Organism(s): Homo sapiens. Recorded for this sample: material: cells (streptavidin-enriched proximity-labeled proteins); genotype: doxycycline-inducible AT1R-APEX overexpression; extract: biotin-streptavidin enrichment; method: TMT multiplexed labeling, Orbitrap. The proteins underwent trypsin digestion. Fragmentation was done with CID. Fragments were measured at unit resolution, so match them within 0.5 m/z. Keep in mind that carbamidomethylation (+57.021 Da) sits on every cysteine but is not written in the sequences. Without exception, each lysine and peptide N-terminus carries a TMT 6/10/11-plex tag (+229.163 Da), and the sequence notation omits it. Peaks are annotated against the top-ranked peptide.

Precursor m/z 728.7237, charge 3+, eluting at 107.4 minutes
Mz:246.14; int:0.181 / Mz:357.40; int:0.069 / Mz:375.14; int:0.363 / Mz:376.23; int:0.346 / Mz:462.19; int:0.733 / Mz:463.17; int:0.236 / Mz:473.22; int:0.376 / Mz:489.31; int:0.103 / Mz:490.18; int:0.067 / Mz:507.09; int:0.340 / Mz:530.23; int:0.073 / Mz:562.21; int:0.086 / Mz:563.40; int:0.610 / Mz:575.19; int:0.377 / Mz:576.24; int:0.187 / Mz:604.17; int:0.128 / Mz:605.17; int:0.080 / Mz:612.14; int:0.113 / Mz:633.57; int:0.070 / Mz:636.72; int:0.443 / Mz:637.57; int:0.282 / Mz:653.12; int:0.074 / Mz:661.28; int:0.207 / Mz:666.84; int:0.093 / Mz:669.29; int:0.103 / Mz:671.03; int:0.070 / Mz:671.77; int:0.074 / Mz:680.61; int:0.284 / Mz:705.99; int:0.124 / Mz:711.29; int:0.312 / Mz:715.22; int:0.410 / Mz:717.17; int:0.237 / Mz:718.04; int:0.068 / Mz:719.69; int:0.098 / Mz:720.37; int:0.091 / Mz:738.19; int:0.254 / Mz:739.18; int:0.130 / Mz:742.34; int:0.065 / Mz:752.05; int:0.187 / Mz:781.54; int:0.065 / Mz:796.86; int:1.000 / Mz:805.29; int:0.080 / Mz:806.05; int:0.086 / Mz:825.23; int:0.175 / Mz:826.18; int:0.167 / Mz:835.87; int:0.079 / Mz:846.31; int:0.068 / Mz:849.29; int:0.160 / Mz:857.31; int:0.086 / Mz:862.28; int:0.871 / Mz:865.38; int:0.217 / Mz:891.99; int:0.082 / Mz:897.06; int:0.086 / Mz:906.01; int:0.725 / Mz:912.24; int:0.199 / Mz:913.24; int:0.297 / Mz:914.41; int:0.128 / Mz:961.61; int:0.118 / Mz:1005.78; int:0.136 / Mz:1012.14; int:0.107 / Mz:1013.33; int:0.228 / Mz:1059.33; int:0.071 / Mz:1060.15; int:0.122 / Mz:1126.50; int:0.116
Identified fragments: y2 246.14, y3 375.14, y4 462.19, y4 M+1 463.17, y9++ 530.23, b8++ 563.40, y5 575.19, y5 M+1 576.24, b4 612.14, b9++ or y11++ 636.72, b10++ 680.61, y6 738.19, y6 M+1 739.18, b12++ 805.29, y7 825.23, b13++ 862.28, y8 912.24, b6 913.24, b6 M+1 914.41, b16++ 1005.78, y9 1059.33
Ranking:
- PVSVWDVLFSSYLSEAR (0.99)
Modifications: only the fixed ones | Calculated monoisotopic mass: 2183.1466 Da | Precursor mass error: +1.2 ppm | Bonds covered: 11 of 16 | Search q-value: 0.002 | Source protein: Epiplakin (EPPK1, P58107) | Order not fixed by the main ion series: P1-V4, W5-D6, V7-L8